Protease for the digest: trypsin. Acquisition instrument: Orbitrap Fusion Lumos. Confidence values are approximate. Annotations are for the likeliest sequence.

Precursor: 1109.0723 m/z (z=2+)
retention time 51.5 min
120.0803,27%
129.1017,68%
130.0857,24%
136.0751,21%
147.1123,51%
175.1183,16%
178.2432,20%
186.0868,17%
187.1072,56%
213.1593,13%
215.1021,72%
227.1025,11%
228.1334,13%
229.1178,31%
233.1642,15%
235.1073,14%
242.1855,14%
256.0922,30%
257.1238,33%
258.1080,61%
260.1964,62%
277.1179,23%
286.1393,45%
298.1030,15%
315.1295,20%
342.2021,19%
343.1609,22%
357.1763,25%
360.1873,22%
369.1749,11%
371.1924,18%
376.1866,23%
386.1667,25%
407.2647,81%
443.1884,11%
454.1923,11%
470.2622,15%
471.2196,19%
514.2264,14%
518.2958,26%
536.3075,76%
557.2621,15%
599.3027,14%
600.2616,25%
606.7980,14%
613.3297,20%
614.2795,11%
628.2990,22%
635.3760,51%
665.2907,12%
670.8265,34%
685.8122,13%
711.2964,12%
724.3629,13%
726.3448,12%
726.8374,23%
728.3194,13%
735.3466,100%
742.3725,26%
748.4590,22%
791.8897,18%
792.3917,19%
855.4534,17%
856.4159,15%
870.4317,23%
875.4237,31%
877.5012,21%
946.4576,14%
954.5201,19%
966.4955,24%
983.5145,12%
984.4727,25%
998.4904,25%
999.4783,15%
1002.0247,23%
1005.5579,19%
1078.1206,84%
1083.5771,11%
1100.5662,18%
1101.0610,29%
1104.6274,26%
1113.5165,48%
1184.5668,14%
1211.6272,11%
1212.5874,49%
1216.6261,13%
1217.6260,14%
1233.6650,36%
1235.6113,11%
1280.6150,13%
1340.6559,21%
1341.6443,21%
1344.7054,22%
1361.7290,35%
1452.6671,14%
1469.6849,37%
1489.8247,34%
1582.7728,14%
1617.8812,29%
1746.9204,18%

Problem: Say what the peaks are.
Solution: 735.35 [b14^2+] | 407.26 [y3] | 536.31 [y4] | 215.10 [b2] | 129.10 [y1-H2O] | 260.20 [y2] | 258.11 [int. QE] | 187.11 [a2] | 635.38 [y5] | 147.11 [y1] | 1212.59 [b12] | 1113.52 [b11] | 286.14 [b3] | 1469.68 [b14] | 1233.67 [y10] | 1361.73 [y11] | 1489.82 [y12] | 670.83 [b13^2+] | 257.12 [int. AGQ] | 229.12 [int. EV] | 1617.88 [y14] | 1101.06 [prec-NH3^2+ isotope] | 120.08 [imm. F] | 1104.63 [y9] | 518.30 [y4-H2O] | 984.47 [b10] | 600.26 [b6] | 386.17 [int. AGQE] | 357.18 [int. QEV] | 130.09 [y1-NH3] | 726.84 [b14-NH3^2+] | 376.19 [int. VEF] | 1002.02 [y18^2+] | 277.12 [int. EF] | 1344.71 [y11-NH3] | 343.16 [b4] | 748.46 [y6] | 877.50 [y7] | 315.13 [int. GQE] | 342.20 [int. EIV] | 471.22 [b5] | 792.39 [b15^2+ isotope] | 1005.56 [y8] | 791.89 [b15^2+] | 371.19 [int. QEI] | 1100.57 [prec-NH3^2+] | 1746.92 [y15] | 186.09 [int. GQ] | 856.42 [b9] | 470.26 [int. VQEI] | 557.26 [b11^2+] | 1582.77 [b15] | 242.19 [y2-H2O] | 1452.67 [b14-NH3] | 606.80 [b12^2+] | 213.16 [int. IV] | 728.32 [b8] | 228.13 [int. VQ] | 726.34 [b14-H2O^2+] | 711.30 [b8-NH3] | 454.19 [b5-NH3]

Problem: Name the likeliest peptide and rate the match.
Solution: DVAGQEGAKQEVQEIVEFLK (very high)

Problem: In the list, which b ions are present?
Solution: b2, b3, b4, b5, b6, b8, b9, b10, b11, b12, b13, b14 and b15.